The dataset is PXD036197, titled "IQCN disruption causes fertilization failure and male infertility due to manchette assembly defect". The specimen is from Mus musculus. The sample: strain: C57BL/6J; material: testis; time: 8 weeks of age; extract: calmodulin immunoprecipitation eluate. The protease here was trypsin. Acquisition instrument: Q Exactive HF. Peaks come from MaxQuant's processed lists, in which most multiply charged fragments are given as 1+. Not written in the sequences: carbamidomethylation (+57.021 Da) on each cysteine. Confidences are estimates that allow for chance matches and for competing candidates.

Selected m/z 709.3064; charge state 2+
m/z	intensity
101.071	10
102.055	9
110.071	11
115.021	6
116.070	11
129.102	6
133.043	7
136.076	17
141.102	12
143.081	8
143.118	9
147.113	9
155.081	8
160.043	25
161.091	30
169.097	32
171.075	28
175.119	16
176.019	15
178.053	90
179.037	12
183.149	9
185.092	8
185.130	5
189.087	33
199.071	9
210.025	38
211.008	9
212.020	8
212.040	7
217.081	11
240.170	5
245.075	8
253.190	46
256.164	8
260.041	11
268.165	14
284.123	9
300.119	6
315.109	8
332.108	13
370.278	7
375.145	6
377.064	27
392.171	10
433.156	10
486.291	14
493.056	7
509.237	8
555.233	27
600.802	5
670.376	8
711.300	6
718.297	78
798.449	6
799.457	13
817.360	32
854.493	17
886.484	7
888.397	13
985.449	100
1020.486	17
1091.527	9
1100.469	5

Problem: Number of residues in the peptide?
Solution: The peptide is 12 residues long.

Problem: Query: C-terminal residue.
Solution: That is arginine (R).

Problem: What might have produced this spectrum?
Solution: {"TSEDPAVYYCGR": "very strong"}

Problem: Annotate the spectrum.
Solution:
985.449 y8
718.297 y5
189.087 b2
817.360 y6
161.091 a2
171.075 b2-H2O
555.233 y4
136.076 Y immonium
175.119 y1
268.165 int PAV
888.397 y7
332.108 int SED
392.171 y3
433.156 b4
102.055 E immonium
284.123 int DPA
133.043 C(cam) immonium
375.145 y3-NH3
300.119 b3-H2O
1100.469 y9

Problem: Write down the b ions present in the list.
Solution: b2 and b4.

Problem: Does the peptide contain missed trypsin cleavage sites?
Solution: None were missed.